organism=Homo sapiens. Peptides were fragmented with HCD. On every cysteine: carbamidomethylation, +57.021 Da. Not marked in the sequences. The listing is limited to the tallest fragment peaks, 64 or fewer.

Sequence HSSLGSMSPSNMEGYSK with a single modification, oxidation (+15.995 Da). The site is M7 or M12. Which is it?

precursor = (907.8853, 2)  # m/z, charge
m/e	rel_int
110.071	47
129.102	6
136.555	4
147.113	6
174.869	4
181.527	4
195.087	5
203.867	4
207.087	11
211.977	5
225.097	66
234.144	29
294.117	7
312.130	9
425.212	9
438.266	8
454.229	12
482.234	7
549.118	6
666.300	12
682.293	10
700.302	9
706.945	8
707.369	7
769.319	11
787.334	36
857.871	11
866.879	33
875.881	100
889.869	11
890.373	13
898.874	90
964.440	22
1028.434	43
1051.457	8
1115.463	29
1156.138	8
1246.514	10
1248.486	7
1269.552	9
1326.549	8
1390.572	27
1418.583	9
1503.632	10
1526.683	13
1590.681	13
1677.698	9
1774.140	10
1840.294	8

The modification is on M12: HSSLGSMSPSNM[Oxidation]EGYSK. b(7) at 700.302, y(9) at 1028.434 and y(10) at 1115.463 will fit M12 but will not fit M7.

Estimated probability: 0.99
Assigned peaks: 147.113: y(1); 234.144: y(2); 454.229: y(4); 1028.434: y(9); 1115.463: y(10); 1246.514: y(11); 1390.572: y(13); 1503.632: y(14); 1590.681: y(15); 1677.698: y(16); 225.097: b(2); 312.130: b(3); 425.212: b(4); 482.234: b(5); 700.302: b(7); 787.334: b(8); 1418.583: b(14); 129.102: y(1)-H2O; 964.440: y(9)-CH4SO; 1526.683: y(15)-CH4SO; 207.087: b(2)-H2O; 294.117: b(3)-H2O; 682.293: b(7)-H2O; 769.319: b(8)-H2O; 875.881: p-CH4SO(2+); 898.874: p-H2O(2+); 110.071: H immonium